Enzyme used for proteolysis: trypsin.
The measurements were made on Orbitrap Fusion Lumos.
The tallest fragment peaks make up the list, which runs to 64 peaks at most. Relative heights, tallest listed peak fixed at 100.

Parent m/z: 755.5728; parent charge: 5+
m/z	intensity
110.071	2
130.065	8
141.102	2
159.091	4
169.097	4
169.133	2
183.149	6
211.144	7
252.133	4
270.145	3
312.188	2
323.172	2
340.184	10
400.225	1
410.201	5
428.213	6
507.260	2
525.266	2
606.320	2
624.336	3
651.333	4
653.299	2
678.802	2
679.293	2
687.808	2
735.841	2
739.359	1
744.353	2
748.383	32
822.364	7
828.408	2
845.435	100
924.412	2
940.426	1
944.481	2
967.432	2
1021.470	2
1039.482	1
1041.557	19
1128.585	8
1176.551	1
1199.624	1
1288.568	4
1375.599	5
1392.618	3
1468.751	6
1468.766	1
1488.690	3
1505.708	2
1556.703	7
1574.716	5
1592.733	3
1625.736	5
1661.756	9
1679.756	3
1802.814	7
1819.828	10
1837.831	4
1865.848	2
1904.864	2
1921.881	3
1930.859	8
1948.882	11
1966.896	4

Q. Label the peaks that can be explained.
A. 110.07: immonium H, 141.10: internal-PA-CO, 159.09: immonium W, 169.10: internal-PA, 183.15: internal-PL-CO, 211.14: internal-PL, 252.13: internal-PPG, 270.15: internal-PAT, 340.18: internal-PLE, 400.23: y4, 428.21: internal-PATAS, 525.27: internal-PATASP, 651.33: y7, 653.30: b11^2, 687.81: b12-H2O^2, 744.35: b13-H2O^2, 748.38: y8, 828.41: y9-NH3, 845.44: y9, 924.41: b16-H2O^2, 940.43: b8, 1021.47: b9-H2O, 1039.48: b9, 1041.56: y11, 1128.59: y12, 1176.55: b10, 1199.62: y13, 1288.57: b11-NH3, 1375.60: b12-NH3, 1392.62: b12, 1468.77: y16, 1488.69: b13-NH3, 1505.71: b13, 1574.72: b14-H2O, 1592.73: b14, 1661.76: b15-H2O, 1679.76: b15, 1865.85: b16, 1948.88: b17-H2O, 1966.90: b17

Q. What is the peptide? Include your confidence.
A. QMEEHALTVHESLSSWTPLEPATASPVPPGGHAGPR
Probability: 0.99

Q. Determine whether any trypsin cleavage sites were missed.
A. It has none.

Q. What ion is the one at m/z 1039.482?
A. m/z 1039.482 is assigned as b9, that is, the first 9 residues (QMEEHALTV), charge 1+.

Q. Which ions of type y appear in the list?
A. y4, y7, y8, y9, y11, y12, y13 and y16.

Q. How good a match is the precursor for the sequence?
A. Error in ppm: +0.2 (calculated m/z 755.5726).